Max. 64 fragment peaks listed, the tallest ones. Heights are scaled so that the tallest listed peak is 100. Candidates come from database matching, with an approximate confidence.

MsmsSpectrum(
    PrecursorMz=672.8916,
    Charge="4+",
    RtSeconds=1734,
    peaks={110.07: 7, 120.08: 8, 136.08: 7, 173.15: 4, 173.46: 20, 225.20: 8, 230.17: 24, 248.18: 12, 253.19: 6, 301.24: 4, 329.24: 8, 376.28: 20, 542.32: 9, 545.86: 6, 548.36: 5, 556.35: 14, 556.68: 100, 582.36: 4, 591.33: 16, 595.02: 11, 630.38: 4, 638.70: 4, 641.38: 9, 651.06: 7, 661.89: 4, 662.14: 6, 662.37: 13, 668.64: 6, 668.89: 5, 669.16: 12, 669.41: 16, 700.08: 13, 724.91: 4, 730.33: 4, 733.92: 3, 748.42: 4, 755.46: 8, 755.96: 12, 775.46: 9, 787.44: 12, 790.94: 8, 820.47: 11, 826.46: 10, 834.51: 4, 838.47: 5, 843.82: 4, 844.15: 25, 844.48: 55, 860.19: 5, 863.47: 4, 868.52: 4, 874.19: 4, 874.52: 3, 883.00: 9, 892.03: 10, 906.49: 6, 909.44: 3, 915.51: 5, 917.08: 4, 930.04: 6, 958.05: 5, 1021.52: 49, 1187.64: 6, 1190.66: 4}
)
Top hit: [+229.1629]-VFDAIMN[+0.9840]FK[+229.1629]K[+229.1629]EETAK[+229.1629]
Est. probability: 99%
Cleavages seen: 9 of 14; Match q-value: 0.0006; Neutral mass: 2687.537 Da
Fragment ions: 556.68 = y8+++; 1021.52 = b7; 230.17 = intact tag; 376.28 = y1; 591.33 = b3; 662.37 = b4; 700.08 = y12+++; 787.44 = y14+++; 595.02 = y9+++; 892.03 = y9++; 775.46 = b5; 329.24 = b1; 120.08 = immonium F; 668.64 = prec-NH3++++; 906.49 = b6; 668.89 = prec-NH3++++ 13C; 548.36 = y3; 834.51 = y8++; 582.36 = y6++; 301.24 = a1; 638.70 = y10+++

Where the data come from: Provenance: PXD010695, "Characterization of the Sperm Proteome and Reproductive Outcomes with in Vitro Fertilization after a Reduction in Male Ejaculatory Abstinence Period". Material from Homo sapiens was analysed. Proteolysis: trypsin. Instrument: Orbitrap Fusion (fragmentation by HCD).